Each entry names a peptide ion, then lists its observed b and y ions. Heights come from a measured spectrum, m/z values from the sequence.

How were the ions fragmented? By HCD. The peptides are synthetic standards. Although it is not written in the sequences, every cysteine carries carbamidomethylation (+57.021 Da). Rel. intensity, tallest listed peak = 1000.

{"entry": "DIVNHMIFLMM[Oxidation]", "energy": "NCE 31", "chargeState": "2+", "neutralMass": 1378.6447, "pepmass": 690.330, "mass": [166.053,229.118,297.094,410.178,442.230,485.744,557.246,579.289,710.329,823.413,970.482,1083.566,1151.541,1214.606], "intensity": [1000,60,760,100,20,20,50,150,360,420,470,350,10,70], "label": ["y1","b2","y2","y3","b4","b8(2+)","y4","b5","b6","b7","b8","b9","y9","b10"]}

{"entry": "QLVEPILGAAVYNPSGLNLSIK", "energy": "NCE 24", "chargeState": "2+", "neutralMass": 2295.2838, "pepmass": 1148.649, "mass": [242.150,341.218,347.229,470.261,574.356,680.398,793.482,850.503,914.022,921.540,928.546,978.544,992.578,1042.589,1091.646,1205.652,1304.721,1368.752,1375.758,1446.795,1503.817,1616.901,1827.037], "intensity": [230,250,90,490,100,300,360,90,1000,110,620,120,250,470,120,740,470,220,540,270,880,300,810], "label": ["b2","b3","y3","b4","y5","b6","b7","b8","y18(2+)","b9","y9","y19(2+)","b10","y10","b11","y11","y12","b13","y13","y14","y15","y16","y18"]}

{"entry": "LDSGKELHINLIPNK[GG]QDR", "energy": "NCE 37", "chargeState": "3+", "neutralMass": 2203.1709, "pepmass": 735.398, "mass": [175.119,229.118,418.204,436.223,440.730,497.272,554.293,630.309,660.342,743.393,774.385,852.463,871.438,880.452,984.522,1097.606,1211.649,1324.733], "intensity": [260,150,30,80,180,30,230,60,140,60,70,60,1000,160,130,70,100,40], "label": ["y1","b2","y3","y6(2+)","b8(2+)","b9(2+)","b10(2+)","b6","y4","b7","y5","y13(2+)","y6","b8","y7","y8","y9","y10"]}